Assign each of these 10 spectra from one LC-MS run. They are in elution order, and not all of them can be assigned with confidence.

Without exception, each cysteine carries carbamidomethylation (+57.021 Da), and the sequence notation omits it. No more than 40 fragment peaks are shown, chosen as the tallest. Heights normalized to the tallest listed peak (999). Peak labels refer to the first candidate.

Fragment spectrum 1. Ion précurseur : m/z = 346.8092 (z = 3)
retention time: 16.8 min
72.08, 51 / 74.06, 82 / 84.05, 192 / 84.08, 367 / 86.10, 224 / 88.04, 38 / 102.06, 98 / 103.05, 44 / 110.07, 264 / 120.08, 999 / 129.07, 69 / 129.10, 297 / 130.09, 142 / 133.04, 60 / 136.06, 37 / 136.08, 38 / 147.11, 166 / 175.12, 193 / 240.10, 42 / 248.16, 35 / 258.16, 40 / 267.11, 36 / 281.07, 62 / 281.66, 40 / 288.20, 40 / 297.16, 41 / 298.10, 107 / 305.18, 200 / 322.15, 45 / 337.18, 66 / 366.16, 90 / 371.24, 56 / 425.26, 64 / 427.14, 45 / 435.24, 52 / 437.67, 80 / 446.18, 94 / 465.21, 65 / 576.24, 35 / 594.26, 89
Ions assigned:
147.11 y1
74.06 y1 2+
248.16 y2
305.18 y3
465.21 y4
594.26 y5
366.16 y6 2+
446.18 y7 2+
129.10 y1-H2O
130.09 y1-NH3
576.24 y5-H2O
437.67 y7-NH3 2+
267.11 int(HE)
298.10 int(CH)
427.14 int(CHE)
84.05 immonium E-H2O
84.08 immonium K-NH3
102.06 immonium E
110.07 immonium H
120.08 immonium F
133.04 immonium C(cam)
Likeliest peptide: FCHECGTK
How sure: very strong
Modified residues: only the fixed ones | Mass error: -0.1 ppm | Cleavages seen: 7 of 7 | Measured neutral mass: 1037.406 Da

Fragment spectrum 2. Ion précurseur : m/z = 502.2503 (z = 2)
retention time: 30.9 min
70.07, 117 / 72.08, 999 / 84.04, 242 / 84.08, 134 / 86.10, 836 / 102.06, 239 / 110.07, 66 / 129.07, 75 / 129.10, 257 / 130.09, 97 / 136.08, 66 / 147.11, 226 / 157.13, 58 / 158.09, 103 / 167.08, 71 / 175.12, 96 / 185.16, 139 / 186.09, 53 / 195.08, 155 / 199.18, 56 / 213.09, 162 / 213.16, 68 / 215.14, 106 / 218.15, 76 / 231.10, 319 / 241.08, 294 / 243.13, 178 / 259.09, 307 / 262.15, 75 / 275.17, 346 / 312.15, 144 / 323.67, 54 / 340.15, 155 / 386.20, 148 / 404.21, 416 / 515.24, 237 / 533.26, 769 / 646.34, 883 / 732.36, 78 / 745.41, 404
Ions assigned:
147.11 y1
218.15 y2
275.17 y3
404.21 y4
533.26 y5
646.34 y6
323.67 y6 2+
745.41 y7
259.09 b2
129.10 y1-H2O
130.09 y1-NH3
386.20 y4-H2O
515.24 y5-H2O
241.08 b2-H2O
340.15 b3-H2O
102.06 a1
231.10 a2
129.07 int(GA)
185.16 int(VL-CO)
213.16 int(VL)
215.14 int(LE-CO)
243.13 int(LE)
72.08 immonium V
84.04 immonium E-H2O
84.08 immonium K-NH3
86.10 immonium L/I
Likeliest peptide: EEVLEEGAK
How sure: very strong
Modified residues: none | Mass error: -0.9 ppm | Cleavages seen: 7 of 8 | Measured neutral mass: 1002.486 Da

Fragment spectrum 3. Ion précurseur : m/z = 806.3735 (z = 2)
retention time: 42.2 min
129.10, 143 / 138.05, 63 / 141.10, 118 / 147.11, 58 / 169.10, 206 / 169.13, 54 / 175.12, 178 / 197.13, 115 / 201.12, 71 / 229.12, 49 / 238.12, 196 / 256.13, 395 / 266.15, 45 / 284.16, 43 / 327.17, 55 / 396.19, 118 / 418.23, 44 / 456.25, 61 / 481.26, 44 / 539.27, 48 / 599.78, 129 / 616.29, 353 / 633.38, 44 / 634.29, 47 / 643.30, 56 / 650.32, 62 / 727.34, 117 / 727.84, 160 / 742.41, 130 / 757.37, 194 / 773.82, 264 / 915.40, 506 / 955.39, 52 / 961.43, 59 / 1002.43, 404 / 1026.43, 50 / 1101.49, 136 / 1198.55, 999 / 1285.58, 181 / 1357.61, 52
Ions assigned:
175.12 y1
456.25 y4
616.29 y5
915.40 y8
1002.43 y9
1101.49 y10
1198.55 y11
599.78 y11 2+
1285.58 y12
643.30 y12 2+
727.34 y14 2+
256.13 b3
327.17 b4
634.29 y12-H2O 2+
238.12 b3-H2O
396.19 b5-H2O
141.10 int(PA-CO)
169.10 int(PA)
169.13 int(PV-CO)
197.13 int(PV)
266.15 int(SPV-H2O)
284.16 int(SPV)
Likeliest peptide: ASPASPVSPSDCPSPR
How sure: very strong
Modified residues: only the fixed ones | Mass error: -2.1 ppm | Cleavages seen: 10 of 15 | Measured neutral mass: 1610.732 Da

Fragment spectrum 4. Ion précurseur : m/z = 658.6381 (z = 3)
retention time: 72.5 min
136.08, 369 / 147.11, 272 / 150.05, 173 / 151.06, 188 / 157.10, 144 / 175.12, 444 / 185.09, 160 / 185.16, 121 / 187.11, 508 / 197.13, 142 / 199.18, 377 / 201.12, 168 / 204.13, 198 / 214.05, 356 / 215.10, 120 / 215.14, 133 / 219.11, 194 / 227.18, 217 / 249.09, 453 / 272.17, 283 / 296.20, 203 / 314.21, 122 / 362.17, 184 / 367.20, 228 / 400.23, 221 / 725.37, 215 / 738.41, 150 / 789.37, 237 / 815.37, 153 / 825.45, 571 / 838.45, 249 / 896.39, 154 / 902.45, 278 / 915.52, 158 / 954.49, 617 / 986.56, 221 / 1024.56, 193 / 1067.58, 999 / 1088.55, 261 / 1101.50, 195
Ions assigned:
147.11 y1
204.13 y2
367.20 y3
201.12 b2
187.11 y2-NH3
136.08 immonium Y
Likeliest peptide: ISQQVFDGNNM[+15.9949]EDIYGK
How sure: strong
Modified residues: oxidation on M11 | Mass error: +4.5 ppm | Cleavages seen: 4 of 16 | Measured neutral mass: 1972.892 Da

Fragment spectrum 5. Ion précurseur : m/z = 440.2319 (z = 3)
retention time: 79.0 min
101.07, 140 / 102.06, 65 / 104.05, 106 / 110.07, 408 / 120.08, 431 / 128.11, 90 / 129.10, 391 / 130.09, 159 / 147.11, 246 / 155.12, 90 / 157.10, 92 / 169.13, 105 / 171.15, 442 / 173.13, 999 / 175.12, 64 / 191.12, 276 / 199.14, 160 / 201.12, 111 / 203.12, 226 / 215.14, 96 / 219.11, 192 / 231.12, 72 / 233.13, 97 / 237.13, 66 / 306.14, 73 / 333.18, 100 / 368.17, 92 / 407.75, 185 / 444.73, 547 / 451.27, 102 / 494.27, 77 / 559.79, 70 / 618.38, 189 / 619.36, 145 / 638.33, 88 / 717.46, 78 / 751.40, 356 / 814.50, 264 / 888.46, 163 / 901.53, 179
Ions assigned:
147.11 y1
333.18 y3
751.40 y7
888.46 y8
444.73 y8 2+
494.27 y9 2+
559.79 y10 2+
201.12 b2
129.10 y1-H2O
130.09 y1-NH3
173.13 a2
203.12 int(VM-CO)
215.14 int(TL)
231.12 int(VM)
237.13 int(VH)
306.14 int(GFT)
368.17 int(MVH)
102.06 immonium E
104.05 immonium M
110.07 immonium H
120.08 immonium F
Likeliest peptide: TVMVHGFTLGEK
How sure: very strong
Modified residues: none | Mass error: -0.9 ppm | Cleavages seen: 6 of 11 | Measured neutral mass: 1317.674 Da

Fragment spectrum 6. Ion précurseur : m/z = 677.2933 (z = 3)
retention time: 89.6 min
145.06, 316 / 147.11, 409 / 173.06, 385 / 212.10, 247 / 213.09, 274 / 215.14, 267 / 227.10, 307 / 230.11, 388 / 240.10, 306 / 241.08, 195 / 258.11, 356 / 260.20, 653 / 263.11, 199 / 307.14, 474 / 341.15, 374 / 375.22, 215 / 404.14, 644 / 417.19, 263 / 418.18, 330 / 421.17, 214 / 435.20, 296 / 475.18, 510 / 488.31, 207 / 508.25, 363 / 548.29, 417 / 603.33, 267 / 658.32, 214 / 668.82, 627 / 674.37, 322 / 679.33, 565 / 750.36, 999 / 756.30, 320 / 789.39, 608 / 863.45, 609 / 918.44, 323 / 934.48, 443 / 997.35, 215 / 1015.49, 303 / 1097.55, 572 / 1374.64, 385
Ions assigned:
147.11 y1
260.20 y2
375.22 y3
488.31 y4
603.33 y5
674.37 y6
789.39 y7
918.44 y8
1015.49 y9
508.25 y9 2+
1374.64 y12
173.06 b2
997.35 b10-H2O
145.06 a2
Likeliest peptide: DGSGDSHPDFPEDADIDLK
How sure: very strong
Modified residues: none | Mass error: +1.6 ppm | Cleavages seen: 11 of 18 | Measured neutral mass: 2028.858 Da

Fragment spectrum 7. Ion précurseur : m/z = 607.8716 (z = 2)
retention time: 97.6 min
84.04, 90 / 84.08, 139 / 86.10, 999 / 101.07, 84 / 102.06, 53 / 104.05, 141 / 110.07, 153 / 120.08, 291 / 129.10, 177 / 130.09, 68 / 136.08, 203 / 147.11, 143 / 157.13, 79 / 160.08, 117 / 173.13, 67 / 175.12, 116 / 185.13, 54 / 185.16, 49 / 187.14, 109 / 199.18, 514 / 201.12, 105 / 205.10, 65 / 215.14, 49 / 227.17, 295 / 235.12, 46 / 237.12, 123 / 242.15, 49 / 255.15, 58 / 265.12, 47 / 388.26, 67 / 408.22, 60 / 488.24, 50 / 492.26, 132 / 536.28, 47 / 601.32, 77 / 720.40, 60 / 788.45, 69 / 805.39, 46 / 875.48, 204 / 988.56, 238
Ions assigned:
147.11 y1
388.26 y3
788.45 y7
875.48 y8
988.56 y9
227.17 b2
129.10 y1-H2O
130.09 y1-NH3
199.18 a2
173.13 int(IS-CO)
201.12 int(IS)
242.15 int(LQ)
84.04 immonium E-H2O
84.08 immonium K-NH3
86.10 immonium L/I
101.07 immonium Q
102.06 immonium E
Likeliest peptide: IIISSAELLQK
How sure: very strong
Modified residues: none | Mass error: +0.4 ppm | Cleavages seen: 5 of 10 | Measured neutral mass: 1213.729 Da

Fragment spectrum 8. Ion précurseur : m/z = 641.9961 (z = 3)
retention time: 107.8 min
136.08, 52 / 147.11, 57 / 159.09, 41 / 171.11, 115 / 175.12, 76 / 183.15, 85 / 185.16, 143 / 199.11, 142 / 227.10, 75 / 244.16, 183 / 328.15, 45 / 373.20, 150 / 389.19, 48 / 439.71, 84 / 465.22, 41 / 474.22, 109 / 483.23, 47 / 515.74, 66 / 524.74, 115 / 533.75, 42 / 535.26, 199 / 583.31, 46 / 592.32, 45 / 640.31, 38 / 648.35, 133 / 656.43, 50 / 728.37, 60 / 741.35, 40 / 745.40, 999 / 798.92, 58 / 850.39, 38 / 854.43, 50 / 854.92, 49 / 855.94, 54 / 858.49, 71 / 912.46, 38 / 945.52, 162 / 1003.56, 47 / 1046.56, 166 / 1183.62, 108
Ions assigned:
175.12 y1
535.26 y4
648.35 y5
745.40 y6
373.20 y6 2+
858.49 y7
945.52 y8
1046.56 y9
1183.62 y10
592.32 y10 2+
798.92 y13 2+
199.11 b2
328.15 b3
741.35 b6
439.71 b7 2+
533.75 b9 2+
728.37 y6-NH3
583.31 y10-H2O 2+
854.43 y14-H2O 2+
854.92 y14-NH3 2+
524.74 b9-H2O 2+
171.11 a2
227.10 int(PE)
640.31 int(PEWQV)
159.09 immonium W
Likeliest peptide: TPEWQVHTSIPLSCIR
How sure: very strong
Modified residues: only the fixed ones | Mass error: -0.4 ppm | Cleavages seen: 10 of 15 | Measured neutral mass: 1922.966 Da

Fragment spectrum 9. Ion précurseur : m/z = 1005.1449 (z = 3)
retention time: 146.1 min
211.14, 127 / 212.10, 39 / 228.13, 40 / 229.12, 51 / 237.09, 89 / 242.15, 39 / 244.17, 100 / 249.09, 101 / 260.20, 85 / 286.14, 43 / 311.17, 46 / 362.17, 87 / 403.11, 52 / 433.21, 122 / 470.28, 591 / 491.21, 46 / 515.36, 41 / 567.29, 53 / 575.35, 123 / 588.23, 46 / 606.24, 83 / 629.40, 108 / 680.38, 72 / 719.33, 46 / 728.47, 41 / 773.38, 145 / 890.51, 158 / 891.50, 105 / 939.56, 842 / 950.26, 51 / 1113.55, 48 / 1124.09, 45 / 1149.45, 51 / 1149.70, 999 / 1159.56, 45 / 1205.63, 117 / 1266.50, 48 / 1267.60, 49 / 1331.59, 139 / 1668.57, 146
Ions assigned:
260.20 y2
515.36 y5
629.40 y6
728.47 y7
939.56 y9
470.28 y9 2+
1149.70 y11
575.35 y11 2+
249.09 b2
362.17 b3
491.21 b4
606.24 b5
719.33 b6
1266.50 b11
1668.57 b15
588.23 b5-H2O
211.14 int(PL)
212.10 int(PN)
229.12 int(DL)
286.14 int(DLG)
311.17 int(PNV)
403.11 int(GDDD)
567.29 int(PNVNAA)
Likeliest peptide: TM[+15.9949]LEDLGMDDEGDDDPVPLPNVNAAILK
How sure: weak
Other possibilities: TM[+15.9949]LEDLGMDNEGDDDPVPLPNVNAAILK as its M+1 isotope, very weak
More than one peptide fits the precursor and some of the fragments.
Measured neutral mass: 3012.413 Da

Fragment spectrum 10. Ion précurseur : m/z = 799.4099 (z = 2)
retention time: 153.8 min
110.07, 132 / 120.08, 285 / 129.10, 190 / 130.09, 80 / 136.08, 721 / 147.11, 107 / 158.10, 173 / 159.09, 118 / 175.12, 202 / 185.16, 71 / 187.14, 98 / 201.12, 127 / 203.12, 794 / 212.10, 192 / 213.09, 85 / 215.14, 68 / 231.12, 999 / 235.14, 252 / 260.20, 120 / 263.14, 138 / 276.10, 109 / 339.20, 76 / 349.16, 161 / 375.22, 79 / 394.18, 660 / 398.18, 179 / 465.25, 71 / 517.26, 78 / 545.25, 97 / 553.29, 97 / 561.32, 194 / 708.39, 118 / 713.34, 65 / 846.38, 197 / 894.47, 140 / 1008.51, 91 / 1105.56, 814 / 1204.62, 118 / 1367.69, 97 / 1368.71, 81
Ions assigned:
147.11 y1
260.20 y2
375.22 y3
561.32 y5
708.39 y6
894.47 y7
1008.51 y8
1105.56 y9
553.29 y9 2+
1204.62 y10
1367.69 y11
231.12 b2
394.18 b3
129.10 y1-H2O
130.09 y1-NH3
203.12 a2
212.10 int(PN)
235.14 int(VY-CO)
263.14 int(VY)
398.18 int(PNW)
545.25 int(PNWF)
120.08 immonium F
136.08 immonium Y
159.09 immonium W
Likeliest peptide: MVYVPNWFSVDLK
How sure: very strong
Modified residues: none | Mass error: +2.6 ppm | Cleavages seen: 10 of 12 | Measured neutral mass: 1596.805 Da

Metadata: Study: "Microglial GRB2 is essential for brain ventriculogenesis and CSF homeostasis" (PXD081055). Biological source: Mus musculus. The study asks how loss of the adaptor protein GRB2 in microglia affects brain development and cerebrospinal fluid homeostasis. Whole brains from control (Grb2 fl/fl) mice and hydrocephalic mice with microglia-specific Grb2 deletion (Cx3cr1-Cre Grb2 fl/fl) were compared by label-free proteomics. Whole brain lysed in RIPA, reduced, alkylated, chloroform/methanol precipitated, LysC/trypsin digested, C18 desalted; nanoLC (nanoACQUITY C18, 180 min gradient) on Q Exactive Plus, data-dependent top-20 HCD, label-free quantification. The sample: material: whole brain; genotype: wild type (Grb2 fl/fl control). The digesting enzyme was trypsin. Instrument: Q Exactive Plus; fragmentation: HCD.